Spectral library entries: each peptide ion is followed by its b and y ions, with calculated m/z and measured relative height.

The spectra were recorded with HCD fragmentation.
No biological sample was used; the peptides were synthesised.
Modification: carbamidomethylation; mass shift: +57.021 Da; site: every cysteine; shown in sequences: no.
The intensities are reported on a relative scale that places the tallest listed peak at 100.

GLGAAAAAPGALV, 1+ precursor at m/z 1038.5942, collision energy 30
[171.113, 1%] = b2+
[228.134, 2%] = b3+
[231.170, 2%] = y2+
[299.171, 4%] = b4+
[370.208, 10%] = b5+
[441.246, 21%] = b6+
[456.282, 100%] = y5+
[512.283, 37%] = b7+
[527.319, 22%] = y6+
[583.320, 14%] = b8+
[680.373, 2%] = b9+
[737.394, 6%] = b10+
[808.431, 6%] = b11+
[921.515, 4%] = b12+

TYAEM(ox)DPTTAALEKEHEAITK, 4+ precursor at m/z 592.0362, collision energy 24
[147.113, 5%] = y1+
[248.160, 5%] = y2+
[265.118, 64%] = b2+
[336.155, 10%] = b3+
[361.245, 1%] = y3+
[399.887, 3%] = y10+++
[423.566, 4%] = y11+++
[432.282, 3%] = y4+
[447.245, 6%] = y12+++
[465.198, 4%] = b4+
[478.264, 5%] = y8++
[480.928, 9%] = y13+++
[542.785, 7%] = y9++
[546.961, 21%] = y15+++
[561.324, 3%] = y5+
[585.304, 4%] = y16+++
[599.327, 17%] = y10++
[612.233, 2%] = b5+
[634.316, 26%] = y17+++
[634.846, 33%] = y11++
[670.364, 40%] = y12++
[677.330, 19%] = y18+++
[698.383, 2%] = y6+
[701.009, 100%] = y19+++
[706.661, 1%] = b19+++
[720.888, 57%] = y13++
[727.260, 16%] = b6+
[755.363, 4%] = y20+++
[771.412, 12%] = y14++
[819.938, 38%] = y15++
[824.313, 2%] = b7+
[827.426, 3%] = y7+
[877.452, 26%] = y16++
[925.361, 4%] = b8+
[950.970, 20%] = y17++
[955.521, 3%] = y8+
[1015.491, 3%] = y18++
[1026.408, 2%] = b9+

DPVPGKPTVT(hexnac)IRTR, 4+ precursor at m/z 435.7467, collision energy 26
[213.087, 12%] = b2+
[312.155, 6%] = b3+
[382.887, 4%] = y8+++
[425.586, 2%] = y9+++
[444.593, 1%] = y10+++
[476.944, 100%] = y11+++
[509.967, 12%] = y12+++
[525.301, 2%] = y7++
[573.828, 33%] = y8++
[637.875, 2%] = y9++
[666.386, 8%] = y10++
[714.912, 4%] = y11++

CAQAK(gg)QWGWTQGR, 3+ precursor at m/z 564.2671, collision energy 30
[175.119, 5%] = y1+
[232.075, 20%] = b2+
[232.140, 10%] = y2+
[324.167, 2%] = y5++
[337.158, 3%] = b5++
[360.134, 25%] = b3+
[360.199, 14%] = y3+
[431.171, 16%] = b4+
[445.717, 3%] = y7++
[461.247, 53%] = y4+
[494.227, 3%] = b7++
[522.738, 2%] = b8++
[630.815, 6%] = y9++
[647.326, 37%] = y5+
[666.334, 5%] = y10++
[673.309, 5%] = b5+
[704.347, 100%] = y6+
[730.363, 4%] = y11++
[801.367, 7%] = b6+
[890.427, 48%] = y7+
[1018.485, 13%] = y8+
[1044.468, 3%] = b8+